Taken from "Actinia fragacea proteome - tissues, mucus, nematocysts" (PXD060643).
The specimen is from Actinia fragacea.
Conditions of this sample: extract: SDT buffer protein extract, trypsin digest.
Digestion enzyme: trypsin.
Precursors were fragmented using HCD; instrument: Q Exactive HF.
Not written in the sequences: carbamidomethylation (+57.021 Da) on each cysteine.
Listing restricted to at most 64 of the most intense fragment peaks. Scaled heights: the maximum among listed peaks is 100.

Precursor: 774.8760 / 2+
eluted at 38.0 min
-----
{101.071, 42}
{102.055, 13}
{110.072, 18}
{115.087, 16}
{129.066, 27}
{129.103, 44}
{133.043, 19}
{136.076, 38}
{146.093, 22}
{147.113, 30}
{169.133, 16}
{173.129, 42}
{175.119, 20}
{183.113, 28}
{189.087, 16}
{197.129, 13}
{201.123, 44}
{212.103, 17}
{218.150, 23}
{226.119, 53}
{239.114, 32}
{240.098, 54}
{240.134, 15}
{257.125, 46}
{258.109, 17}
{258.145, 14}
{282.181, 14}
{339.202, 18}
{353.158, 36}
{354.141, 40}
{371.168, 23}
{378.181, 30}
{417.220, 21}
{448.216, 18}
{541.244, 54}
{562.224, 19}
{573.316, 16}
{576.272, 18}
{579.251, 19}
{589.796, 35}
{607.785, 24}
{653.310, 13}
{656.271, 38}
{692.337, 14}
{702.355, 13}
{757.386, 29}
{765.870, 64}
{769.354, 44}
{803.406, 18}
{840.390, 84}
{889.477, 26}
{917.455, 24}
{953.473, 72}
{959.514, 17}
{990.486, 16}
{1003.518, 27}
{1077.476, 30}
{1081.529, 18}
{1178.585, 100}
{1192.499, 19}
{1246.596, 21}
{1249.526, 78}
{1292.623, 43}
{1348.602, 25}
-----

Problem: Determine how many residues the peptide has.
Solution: 13 residues.

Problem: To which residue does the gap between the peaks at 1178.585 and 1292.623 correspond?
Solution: Observed 114.038, residue mass 114.043, matched to asparagine (N).

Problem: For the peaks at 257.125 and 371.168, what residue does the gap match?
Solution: Observed difference: 114.043. Matching residue: asparagine (N). Residue mass: 114.043.

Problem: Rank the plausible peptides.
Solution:
#1 QQNPQLALDYCAK: firm, 99%

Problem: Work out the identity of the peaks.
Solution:
y1 147.113
y2 218.150
y3 378.181
y4 541.244
y5 656.271
y6 769.354
y7 840.390
y8 953.473
y9 1081.529
y10 1178.585
y10^2+ 589.796
y11 1292.623
b2 257.125
b3 371.168
y1-H2O 129.103
y2-NH3 201.123
b2-H2O 239.114
b2-NH3 240.098
b3-H2O 353.158
b3-NH3 354.141
b5-NH3 579.251
b6-NH3 692.337
a1 101.071
precursor-H2O^2+ 765.870
internal NP 212.103
internal PQ 226.119
internal PQL 339.202
imm C(cam) 133.043
imm Y 136.076